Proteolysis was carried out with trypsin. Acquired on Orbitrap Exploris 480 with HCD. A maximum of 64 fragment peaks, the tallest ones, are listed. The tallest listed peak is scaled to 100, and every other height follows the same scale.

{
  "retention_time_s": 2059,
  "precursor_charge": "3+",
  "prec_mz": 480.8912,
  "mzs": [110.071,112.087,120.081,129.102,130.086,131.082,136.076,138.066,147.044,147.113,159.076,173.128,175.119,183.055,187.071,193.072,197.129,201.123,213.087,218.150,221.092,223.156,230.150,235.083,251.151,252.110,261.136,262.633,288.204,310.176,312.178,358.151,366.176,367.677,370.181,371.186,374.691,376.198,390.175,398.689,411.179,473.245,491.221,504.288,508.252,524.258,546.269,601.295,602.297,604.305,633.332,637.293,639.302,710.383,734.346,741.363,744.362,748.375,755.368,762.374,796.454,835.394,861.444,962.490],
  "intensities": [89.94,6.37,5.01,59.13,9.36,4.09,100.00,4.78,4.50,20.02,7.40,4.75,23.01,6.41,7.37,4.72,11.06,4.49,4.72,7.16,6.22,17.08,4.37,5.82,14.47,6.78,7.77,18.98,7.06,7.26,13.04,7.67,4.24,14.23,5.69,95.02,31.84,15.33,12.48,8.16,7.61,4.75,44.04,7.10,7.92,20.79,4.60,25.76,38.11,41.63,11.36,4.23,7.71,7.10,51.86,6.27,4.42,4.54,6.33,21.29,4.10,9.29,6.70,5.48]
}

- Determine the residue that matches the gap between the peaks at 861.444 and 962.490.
  Gap: 101.046 | Match: threonine (T) | Residue mass: 101.048

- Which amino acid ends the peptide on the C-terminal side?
  Lysine, written K.

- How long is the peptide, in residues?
  Residues: 12.

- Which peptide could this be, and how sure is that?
  YGEETVEESNRK - almost certain

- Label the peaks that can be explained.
    136.08 immonium Y
  129.10 y1-H2O
  762.37 y6
  147.11 y1
  633.33 y5
  130.09 y1-NH3
  639.30 y11++
  504.29 y4
  861.44 y7
  112.09 immonium R-NH3
  221.09 b2
  962.49 y8
  546.27 y9++
  744.36 y6-H2O

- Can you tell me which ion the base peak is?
  The peak at m/z 136.076 belongs to immonium Y, i.e. the immonium ion of tyrosine.